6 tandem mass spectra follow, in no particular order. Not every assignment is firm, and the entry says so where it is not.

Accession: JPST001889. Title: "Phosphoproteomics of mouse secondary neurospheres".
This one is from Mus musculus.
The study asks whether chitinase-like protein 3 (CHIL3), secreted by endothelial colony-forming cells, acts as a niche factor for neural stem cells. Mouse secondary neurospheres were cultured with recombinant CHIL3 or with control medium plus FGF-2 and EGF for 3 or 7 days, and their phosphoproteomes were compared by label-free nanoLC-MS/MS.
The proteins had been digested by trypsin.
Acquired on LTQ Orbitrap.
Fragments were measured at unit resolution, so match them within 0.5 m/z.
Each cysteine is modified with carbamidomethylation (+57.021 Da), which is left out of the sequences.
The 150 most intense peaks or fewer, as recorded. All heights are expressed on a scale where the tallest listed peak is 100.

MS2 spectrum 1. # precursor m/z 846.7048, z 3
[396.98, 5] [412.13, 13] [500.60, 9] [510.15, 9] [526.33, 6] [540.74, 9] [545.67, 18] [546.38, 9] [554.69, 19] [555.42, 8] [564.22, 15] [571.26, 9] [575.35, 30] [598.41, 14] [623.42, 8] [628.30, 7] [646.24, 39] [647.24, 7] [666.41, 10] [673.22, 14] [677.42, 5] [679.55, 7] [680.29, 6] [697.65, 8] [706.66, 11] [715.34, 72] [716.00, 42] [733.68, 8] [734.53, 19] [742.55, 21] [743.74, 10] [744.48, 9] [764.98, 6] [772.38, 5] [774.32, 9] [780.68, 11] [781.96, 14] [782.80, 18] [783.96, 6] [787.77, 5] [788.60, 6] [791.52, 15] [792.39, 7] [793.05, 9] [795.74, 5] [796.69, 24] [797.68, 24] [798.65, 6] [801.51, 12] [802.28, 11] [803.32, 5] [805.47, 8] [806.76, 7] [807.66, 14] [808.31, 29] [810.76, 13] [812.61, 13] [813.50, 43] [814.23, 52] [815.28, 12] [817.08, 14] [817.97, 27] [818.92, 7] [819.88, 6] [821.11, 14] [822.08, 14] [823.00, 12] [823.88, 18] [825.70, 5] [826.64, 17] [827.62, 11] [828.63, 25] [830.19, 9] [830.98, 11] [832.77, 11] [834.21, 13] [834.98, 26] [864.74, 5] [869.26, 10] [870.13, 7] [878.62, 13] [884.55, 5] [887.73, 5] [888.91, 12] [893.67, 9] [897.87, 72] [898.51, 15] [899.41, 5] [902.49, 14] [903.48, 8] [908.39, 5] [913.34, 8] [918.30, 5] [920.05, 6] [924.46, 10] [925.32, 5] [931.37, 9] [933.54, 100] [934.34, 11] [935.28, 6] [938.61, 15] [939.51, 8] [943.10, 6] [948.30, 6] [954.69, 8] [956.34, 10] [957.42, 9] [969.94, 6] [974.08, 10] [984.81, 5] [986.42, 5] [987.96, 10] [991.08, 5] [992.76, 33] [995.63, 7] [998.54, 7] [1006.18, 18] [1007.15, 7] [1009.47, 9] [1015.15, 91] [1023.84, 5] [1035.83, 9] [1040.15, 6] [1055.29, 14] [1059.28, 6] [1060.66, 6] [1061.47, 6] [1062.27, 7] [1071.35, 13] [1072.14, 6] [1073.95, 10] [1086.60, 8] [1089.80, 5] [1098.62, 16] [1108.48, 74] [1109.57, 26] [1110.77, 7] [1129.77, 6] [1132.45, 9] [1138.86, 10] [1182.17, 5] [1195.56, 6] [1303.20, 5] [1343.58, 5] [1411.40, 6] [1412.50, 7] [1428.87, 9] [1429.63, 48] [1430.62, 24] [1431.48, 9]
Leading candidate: S(ph)TGALYAPDVCGASGPGYGISQSSR
Reliability: 55%
Other possibilities: ST(ph)GALYAPDVCGASGPGYGISQSSR (40%)
Matched peaks, taking the likeliest candidate: b5 510.15, y5 564.22, b6-H3PO4 575.35, y12(2+) 598.41, b13-H3PO4(2+) 623.42, b6 673.22, y6 677.42, b14(2+) 716.00, y7 734.53, y15(2+) 742.55, b7 or b15(2+) 744.48, b16(2+) 793.05, precursor-H3PO4(3+) 814.23, y18(2+) 897.87, b19(2+) 931.37, y19(2+) 933.54, y9 954.69, b9 956.34, b20(2+) 987.96, y20(2+) 1015.15, y11 1108.48, y11 iso1 1109.57, y12 1195.56, b13 1343.58

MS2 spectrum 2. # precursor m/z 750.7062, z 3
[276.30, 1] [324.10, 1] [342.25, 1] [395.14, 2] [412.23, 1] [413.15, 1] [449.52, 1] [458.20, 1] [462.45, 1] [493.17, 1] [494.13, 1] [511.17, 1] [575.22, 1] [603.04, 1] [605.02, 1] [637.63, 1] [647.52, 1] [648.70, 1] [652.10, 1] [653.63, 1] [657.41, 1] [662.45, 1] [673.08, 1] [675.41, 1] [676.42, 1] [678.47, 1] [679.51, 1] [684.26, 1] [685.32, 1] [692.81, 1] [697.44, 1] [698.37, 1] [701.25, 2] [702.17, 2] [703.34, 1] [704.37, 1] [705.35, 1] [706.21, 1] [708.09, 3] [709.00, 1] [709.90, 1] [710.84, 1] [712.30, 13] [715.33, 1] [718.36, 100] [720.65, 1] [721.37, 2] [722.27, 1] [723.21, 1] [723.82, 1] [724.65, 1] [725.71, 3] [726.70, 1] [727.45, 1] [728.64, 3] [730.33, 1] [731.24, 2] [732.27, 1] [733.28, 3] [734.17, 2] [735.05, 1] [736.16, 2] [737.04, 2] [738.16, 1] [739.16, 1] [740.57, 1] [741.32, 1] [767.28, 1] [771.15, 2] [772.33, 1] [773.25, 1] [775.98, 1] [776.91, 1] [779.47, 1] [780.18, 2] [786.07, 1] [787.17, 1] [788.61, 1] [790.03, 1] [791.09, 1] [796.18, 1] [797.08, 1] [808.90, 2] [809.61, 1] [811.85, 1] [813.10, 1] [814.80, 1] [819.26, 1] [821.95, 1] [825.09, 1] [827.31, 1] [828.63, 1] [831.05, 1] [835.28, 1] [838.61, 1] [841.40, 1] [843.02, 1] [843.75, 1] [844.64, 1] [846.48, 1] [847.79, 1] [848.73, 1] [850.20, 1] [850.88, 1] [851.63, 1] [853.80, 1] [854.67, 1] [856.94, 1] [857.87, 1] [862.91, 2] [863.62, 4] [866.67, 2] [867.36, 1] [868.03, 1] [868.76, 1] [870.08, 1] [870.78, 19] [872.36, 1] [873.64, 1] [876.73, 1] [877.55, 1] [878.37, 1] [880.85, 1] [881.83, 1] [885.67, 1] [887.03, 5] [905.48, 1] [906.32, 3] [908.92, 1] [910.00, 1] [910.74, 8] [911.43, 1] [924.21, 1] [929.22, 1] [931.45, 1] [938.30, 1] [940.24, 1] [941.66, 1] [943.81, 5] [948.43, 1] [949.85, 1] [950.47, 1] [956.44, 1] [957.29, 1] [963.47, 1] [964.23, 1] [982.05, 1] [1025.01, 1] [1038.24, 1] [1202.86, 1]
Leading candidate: (ac)-S(ph)ETAPVAQAASTATEKPAAAKK
Reliability: 50%
Other possibilities: (ac)-SET(ph)APVAQAASTATEKPAAAKK (10%); other (40%)
Matched peaks, taking the likeliest candidate: b21(3+) 702.17, precursor-H3PO4(3+) 718.36, y18(2+) 870.78, b8 906.32

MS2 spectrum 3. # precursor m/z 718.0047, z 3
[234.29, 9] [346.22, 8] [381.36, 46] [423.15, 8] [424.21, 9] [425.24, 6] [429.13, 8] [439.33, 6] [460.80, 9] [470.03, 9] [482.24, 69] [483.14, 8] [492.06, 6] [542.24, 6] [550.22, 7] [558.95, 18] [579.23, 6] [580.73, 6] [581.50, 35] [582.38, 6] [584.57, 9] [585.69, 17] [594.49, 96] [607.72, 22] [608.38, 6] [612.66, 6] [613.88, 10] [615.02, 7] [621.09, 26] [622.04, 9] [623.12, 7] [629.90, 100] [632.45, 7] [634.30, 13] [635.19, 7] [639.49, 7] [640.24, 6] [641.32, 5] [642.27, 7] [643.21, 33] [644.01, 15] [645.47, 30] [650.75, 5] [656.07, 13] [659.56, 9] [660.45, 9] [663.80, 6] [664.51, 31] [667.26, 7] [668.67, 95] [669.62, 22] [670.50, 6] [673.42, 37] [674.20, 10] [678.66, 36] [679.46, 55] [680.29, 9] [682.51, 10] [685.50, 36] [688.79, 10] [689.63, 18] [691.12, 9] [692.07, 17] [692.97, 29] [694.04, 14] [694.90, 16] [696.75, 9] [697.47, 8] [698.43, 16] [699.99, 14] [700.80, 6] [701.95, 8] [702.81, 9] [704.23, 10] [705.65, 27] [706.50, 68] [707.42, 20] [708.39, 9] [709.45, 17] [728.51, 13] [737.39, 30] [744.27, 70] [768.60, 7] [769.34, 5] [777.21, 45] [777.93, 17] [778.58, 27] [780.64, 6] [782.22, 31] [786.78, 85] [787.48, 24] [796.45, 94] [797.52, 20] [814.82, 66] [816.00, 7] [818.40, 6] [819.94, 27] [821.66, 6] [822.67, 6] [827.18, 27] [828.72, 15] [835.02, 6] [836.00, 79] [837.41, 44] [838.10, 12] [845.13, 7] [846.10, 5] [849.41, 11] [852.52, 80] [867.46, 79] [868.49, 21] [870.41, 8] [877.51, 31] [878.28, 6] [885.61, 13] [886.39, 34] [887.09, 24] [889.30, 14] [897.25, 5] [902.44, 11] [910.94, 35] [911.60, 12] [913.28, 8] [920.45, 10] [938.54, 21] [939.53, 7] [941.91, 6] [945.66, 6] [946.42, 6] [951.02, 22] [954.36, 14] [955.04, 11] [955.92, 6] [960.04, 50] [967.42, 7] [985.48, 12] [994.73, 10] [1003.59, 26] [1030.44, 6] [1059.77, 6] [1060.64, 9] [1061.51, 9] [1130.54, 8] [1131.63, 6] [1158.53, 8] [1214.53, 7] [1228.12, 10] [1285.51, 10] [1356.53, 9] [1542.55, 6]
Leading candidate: KLS(ph)IGQYDNDAASQVTFSK
Reliability: 99%
Backbone bonds with an ion: 12 of 18
Residues whose order the peaks leave open: K1-G5, Q6-Y7, S18-K19
Matched peaks: y2 234.29, y3 381.36, b4-H3PO4 424.21, y9(2+) 470.03, y4 482.24, y4 iso1 483.14, b9(2+) 550.22, b10-H3PO4(2+) 558.95, b5 579.23, y5 581.50, y5 iso1 582.38, y11(2+) 584.57, b11-H3PO4(2+) 594.49, b10(2+) 607.72, b12-H3PO4(2+) 629.90, b11-H2O(2+) 634.30, b11(2+) 643.21, b13-H3PO4(2+) 673.42, b12(2+) 678.66, precursor-H3PO4(3+) 685.50, y6 709.45, b14-H3PO4(2+) 737.39, b14(2+) or b15-H3PO4(2+) 786.78, y14(2+) 787.48, y7 796.45, y7 iso1 797.52, b15(2+) 836.00, b16-H3PO4(2+) 837.41, y8 867.46, y8 iso1 868.49, b7 870.41, b16-H2O(2+) 877.51, b16(2+) 886.39, b17-H3PO4(2+) 910.94, y9 938.54, y9 iso1 939.53, b17-H2O(2+) 951.02, b17(2+) 960.04, b8-H2O 967.42, b8 985.48, b18(2+) or y18-H2O(2+) 1003.59, b10 1214.53, b11 1285.51, b12 1356.53

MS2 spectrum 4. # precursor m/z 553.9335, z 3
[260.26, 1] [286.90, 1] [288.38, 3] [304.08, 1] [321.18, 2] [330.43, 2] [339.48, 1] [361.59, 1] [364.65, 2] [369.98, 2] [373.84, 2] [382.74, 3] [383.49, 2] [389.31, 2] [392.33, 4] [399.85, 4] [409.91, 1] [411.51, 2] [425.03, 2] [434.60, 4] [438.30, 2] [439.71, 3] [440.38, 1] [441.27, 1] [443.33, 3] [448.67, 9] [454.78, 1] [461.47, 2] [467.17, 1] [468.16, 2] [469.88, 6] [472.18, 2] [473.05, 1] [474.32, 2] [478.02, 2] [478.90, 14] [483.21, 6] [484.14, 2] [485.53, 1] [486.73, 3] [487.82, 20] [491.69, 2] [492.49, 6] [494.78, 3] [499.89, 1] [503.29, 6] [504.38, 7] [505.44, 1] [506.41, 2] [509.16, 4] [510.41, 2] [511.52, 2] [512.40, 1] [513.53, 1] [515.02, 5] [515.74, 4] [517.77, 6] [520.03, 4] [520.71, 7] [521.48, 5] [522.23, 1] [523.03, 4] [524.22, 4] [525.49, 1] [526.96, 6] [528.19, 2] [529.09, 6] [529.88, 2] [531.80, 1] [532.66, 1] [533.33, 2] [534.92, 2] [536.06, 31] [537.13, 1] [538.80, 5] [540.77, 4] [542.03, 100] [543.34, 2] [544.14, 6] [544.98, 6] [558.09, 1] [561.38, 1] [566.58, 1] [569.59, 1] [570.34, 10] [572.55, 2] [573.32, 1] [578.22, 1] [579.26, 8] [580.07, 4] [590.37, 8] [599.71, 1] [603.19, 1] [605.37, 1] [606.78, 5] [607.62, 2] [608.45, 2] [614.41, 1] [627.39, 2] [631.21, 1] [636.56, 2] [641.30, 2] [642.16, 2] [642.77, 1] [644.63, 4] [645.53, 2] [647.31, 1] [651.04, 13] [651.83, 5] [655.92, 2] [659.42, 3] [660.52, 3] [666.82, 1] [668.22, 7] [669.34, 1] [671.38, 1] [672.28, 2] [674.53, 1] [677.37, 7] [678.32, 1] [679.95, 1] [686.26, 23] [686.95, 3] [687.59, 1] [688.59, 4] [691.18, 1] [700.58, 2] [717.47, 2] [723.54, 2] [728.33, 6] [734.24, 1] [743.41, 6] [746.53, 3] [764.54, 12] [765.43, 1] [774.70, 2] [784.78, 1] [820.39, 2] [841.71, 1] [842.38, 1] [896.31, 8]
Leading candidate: RNSFT(ph)PLSSSNTIR
Reliability: 50%
Other possibilities: RNS(ph)FTPLSSSNTIR (50%)
Matched peaks, taking the likeliest candidate: y3 389.31, b7-H3PO4(2+) 399.85, b8-H3PO4(2+) 443.33, b7(2+) 448.67, y9-H2O(2+) 478.90, b9-H3PO4(2+) 486.73, y9(2+) 487.82, y4 503.29, b9(2+) 536.06, b10-H2O(2+) 570.34, y5 590.37, b5-H2O 668.22, b5-H2O iso1 669.34, y6 677.37, y6 iso1 678.32, b5 686.26, y7 764.54, y7 iso1 765.43, b7 896.31

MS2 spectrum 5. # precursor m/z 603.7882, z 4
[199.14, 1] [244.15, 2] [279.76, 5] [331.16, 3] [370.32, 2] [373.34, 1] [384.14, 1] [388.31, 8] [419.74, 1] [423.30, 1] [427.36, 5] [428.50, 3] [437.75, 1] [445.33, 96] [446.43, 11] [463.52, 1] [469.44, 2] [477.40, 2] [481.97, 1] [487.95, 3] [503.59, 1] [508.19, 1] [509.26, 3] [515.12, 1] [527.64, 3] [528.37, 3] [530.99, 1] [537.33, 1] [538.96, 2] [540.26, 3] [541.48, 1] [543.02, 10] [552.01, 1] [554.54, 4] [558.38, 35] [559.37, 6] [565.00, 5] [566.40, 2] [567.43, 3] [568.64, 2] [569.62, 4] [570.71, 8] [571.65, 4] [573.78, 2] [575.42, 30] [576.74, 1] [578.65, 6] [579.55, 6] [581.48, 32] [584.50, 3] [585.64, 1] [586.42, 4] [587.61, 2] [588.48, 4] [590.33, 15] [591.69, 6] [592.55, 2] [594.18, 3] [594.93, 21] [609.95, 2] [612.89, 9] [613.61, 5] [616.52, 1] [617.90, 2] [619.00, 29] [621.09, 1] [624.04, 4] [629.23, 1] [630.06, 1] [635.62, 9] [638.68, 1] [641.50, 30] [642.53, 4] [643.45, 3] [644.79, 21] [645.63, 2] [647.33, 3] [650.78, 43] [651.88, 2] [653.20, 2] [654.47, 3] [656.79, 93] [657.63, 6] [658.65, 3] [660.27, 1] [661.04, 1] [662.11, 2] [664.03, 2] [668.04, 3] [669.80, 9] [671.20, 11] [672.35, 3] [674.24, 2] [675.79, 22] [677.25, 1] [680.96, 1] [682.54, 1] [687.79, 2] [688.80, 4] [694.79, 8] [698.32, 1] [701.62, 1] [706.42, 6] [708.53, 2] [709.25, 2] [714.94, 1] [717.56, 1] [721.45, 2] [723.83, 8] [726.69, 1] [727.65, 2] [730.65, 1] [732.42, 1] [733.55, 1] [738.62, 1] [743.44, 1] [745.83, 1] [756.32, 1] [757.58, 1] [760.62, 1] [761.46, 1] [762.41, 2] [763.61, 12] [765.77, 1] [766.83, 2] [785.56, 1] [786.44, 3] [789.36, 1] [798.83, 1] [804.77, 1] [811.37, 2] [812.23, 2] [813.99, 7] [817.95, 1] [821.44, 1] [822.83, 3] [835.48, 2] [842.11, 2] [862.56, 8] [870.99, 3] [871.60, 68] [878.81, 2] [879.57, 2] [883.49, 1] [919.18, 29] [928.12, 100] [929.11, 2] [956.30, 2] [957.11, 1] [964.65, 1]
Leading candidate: S(ph)KESLQEAGKSDANTDLIGGSPK
Reliability: 40%
Other possibilities: SKESLQEAGKS(ph)DANTDLIGGSPK (30%); SKES(ph)LQEAGKSDANTDLIGGSPK (25%)
Matched peaks, taking the likeliest candidate: y3 331.16, y4 388.31, y5 445.33, y5 iso1 446.43, b15(3+) 543.02, y6 558.38, y6 iso1 559.37, b16(3+) 581.48, b18(3+) 656.79, b12(2+) or y7 671.20, b19(3+) 675.79, b14(2+) 763.61, y8 786.44, b15(2+) 813.99, b16-H2O(2+) 862.56, b16(2+) 871.60, b17-H2O(2+) 919.18, b17(2+) 928.12

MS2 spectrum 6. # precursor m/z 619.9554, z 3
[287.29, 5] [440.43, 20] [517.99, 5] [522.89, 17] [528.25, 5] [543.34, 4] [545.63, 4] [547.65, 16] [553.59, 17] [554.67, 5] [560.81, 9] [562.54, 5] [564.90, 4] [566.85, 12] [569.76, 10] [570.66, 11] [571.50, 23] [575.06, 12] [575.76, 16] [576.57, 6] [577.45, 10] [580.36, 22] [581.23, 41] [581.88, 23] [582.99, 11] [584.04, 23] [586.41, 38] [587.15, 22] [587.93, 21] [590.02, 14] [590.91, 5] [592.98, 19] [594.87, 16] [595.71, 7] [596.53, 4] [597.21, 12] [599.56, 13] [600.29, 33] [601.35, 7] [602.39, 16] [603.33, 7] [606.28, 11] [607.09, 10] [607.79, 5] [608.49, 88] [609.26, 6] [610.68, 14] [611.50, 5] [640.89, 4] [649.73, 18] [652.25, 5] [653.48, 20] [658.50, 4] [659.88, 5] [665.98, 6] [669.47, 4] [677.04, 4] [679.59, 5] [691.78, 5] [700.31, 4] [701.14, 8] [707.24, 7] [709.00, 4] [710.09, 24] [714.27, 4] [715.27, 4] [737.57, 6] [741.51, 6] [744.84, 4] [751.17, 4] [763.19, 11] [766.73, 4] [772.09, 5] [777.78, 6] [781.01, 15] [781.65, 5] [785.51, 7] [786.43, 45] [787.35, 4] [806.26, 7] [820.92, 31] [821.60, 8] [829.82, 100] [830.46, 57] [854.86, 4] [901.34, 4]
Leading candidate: AQSGTDSS(ph)PEHKIPAPR
Reliability: 90%
Other possibilities: AQSGTDS(ph)SPEHKIPAPR (5%)
Backbone bonds with an ion: 7 of 16
Residues whose order the peaks leave open: A1-Q2, G4-D6, P9-K12, P14-R17
Matched peaks, taking the likeliest candidate: y4 440.43, y9(2+) 522.89, b11-H2O(2+) 580.36, y10(2+) 606.28, y11(2+) 649.73, b12(2+) 653.48, b13(2+) 710.09, b15-H3PO4(2+) 744.84, y15-H3PO4(2+) 781.01, y14(2+) 786.43, y15(2+) 829.82